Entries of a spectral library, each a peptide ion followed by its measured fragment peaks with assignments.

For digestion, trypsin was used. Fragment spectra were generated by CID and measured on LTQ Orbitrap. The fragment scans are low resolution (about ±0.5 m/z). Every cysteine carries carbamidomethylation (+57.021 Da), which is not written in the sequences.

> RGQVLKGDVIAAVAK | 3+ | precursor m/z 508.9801
318.7: 86
361.2: 114 [b7-H2O++]
370.4: 126 [b7++ or y4-H2O]
374.4: 138
412.0: 92
413.3: 113 [a4 or y9-H2O++]
427.8: 327 [b8++]
428.4: 73
441.3: 360 [b4]
459.3: 231 [y5]
463.5: 116
469.9: 357
470.5: 86
473.4: 145
477.5: 133 [b9++ or y10-H2O++]
486.4: 178 [y10++]
499.9: 83
526.5: 188
554.5: 1000 [b5]
555.5: 206 [b5 isotope]
569.3: 120 [b11++]
571.7: 137
572.5: 307 [y6]
587.3: 78
590.9: 86
598.3: 79
605.0: 185 [b12++]
605.6: 92
626.3: 72
640.6: 189
654.3: 93
655.2: 82
671.5: 254 [y7]
682.6: 256 [b6]
690.1: 84 [b14++]
698.9: 80
700.3: 75
786.5: 132 [y8]
843.5: 609 [y9]
844.5: 125 [y9 isotope]
Assignment confidence: 99%

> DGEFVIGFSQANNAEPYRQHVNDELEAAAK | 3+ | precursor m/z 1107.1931
731.3: 41 [y7]
865.3: 40 [b8]
871.4: 225 [y15++]
872.2: 57
925.2: 95 [y25+++]
935.6: 56 [y16++]
958.2: 117 [y26+++]
1007.4: 44
1028.1: 46 [y18++]
1059.3: 48 [y10]
1062.8: 39
1069.3: 44
1085.1: 78 [y19++]
1085.8: 71
1089.8: 40
1176.3: 51
1219.5: 47
1220.4: 65
1228.4: 354 [y22++]
1229.2: 61
1257.6: 49
1278.5: 47
1293.3: 57
1295.1: 55 [b23++]
1302.1: 142 [y23++]
1302.7: 54
1313.8: 65
1321.9: 120
1330.5: 1000 [y24++]
1331.4: 241
1360.6: 65
1378.8: 43
1386.7: 214 [y25++]
1387.5: 549
1436.0: 49
1437.0: 156
1481.1: 63
1510.5: 41
1552.0: 50 [b28++]
1587.7: 41
Assignment confidence: 99%